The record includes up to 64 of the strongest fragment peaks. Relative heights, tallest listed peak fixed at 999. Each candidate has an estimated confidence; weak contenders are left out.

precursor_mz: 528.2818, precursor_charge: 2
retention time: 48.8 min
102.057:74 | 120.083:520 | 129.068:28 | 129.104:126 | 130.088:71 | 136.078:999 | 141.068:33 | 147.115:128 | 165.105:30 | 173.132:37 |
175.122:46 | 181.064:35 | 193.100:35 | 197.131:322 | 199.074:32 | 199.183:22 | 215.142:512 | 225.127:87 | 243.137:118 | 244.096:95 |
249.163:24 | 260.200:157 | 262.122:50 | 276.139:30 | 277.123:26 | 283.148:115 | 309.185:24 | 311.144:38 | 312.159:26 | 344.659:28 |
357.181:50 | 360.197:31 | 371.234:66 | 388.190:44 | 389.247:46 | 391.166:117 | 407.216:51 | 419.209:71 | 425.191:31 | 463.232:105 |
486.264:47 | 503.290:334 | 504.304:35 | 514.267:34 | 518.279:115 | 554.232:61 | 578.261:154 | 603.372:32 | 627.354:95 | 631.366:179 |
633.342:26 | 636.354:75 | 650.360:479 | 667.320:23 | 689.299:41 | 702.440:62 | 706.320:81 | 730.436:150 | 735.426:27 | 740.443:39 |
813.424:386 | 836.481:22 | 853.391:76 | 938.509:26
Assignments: y1 = 147.115, y2 = 260.200, y3 = 389.247, y4 = 503.290, y5 = 650.360, y6 = 813.424, y6++ = 407.216, b2 = 243.137, b5 = 667.320, y1-H2O = 129.104, y1-NH3 = 130.088, y3-H2O = 371.234, y4-NH3 = 486.264, b2-H2O = 225.127, b3-H2O = 388.190, a1 = 102.057, a2 = 215.142, int(NE) = 244.096, int(FN) = 262.122, int(YF-CO) = 283.148, int(YF) = 311.144, int(NEL) = 357.181, int(FNE) = 391.166, int(YFN) = 425.191, int(YFNE) = 554.232, F immonium = 120.083, Y immonium = 136.078
Peptide matches:
  ELYFNELK (confidence 0.99)
PTMs: none | Explained intensity: 68% | Bond coverage: 6 of 7 | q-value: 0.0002 | From protein: Thermonuclease family protein (RAK27_07500, A0AAW9JSK3) | Protein positions: 149-156 | Order taken from the database: E1-L2

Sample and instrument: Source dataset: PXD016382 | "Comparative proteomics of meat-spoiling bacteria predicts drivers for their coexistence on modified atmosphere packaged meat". Sample conditions: material: bacterial cells; medium: meat simulation medium; time: exponential growth phase. Proteins were proteolysed with trypsin. Setup: Q Exactive HF-X, HCD.